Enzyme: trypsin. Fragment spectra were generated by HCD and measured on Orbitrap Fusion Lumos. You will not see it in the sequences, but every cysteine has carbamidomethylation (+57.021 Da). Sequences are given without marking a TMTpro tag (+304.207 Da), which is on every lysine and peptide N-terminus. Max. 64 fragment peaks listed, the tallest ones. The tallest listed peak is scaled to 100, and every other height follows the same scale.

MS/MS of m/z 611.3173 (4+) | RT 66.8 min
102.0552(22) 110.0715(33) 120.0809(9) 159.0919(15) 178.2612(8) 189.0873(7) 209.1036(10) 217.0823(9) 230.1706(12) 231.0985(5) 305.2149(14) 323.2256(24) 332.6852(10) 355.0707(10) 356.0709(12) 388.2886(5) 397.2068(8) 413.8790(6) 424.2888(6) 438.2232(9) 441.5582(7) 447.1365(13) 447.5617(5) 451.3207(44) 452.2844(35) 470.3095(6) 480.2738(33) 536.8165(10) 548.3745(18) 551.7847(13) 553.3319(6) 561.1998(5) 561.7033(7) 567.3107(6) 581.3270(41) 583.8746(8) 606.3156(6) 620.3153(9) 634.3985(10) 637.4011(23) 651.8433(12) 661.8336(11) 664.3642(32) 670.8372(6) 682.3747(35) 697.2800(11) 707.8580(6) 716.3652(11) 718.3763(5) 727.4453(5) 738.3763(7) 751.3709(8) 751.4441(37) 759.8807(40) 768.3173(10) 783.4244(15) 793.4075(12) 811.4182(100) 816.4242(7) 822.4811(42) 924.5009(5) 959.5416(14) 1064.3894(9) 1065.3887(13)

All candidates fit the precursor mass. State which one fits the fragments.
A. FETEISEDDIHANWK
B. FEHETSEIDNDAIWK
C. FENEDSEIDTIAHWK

Candidate A, FETEISEDDIHANWK.

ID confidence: 99%
Peak assignments: 102.0552 is Imm-E; 110.0715 is Imm-H; 120.0809 is Imm-F; 159.0919 is Imm-W; 189.0873 is SE-CO internal; 209.1036 is HA internal; 217.0823 is SE internal; 231.0985 is ET internal; 305.2149 is cleaved tag; 424.2888 is a1; 447.1365 is SEDD internal; 451.3207 is y1; 452.2844 is b1; 480.2738 is y5++; 536.8165 is y6++; 553.3319 is a2; 581.3270 is b2; 637.4011 is y2; 651.8433 is y8++; 664.3642 is b3-H2O; 682.3747 is b3; 707.8580 is y9-NH3++; 716.3652 is y9++; 751.3709 is y10-NH3++; 751.4441 is y3; 759.8807 is y10++; 783.4244 is a4; 793.4075 is b4-H2O; 811.4182 is b4; 816.4242 is y11++; 822.4811 is y4; 924.5009 is b5; 959.5416 is y5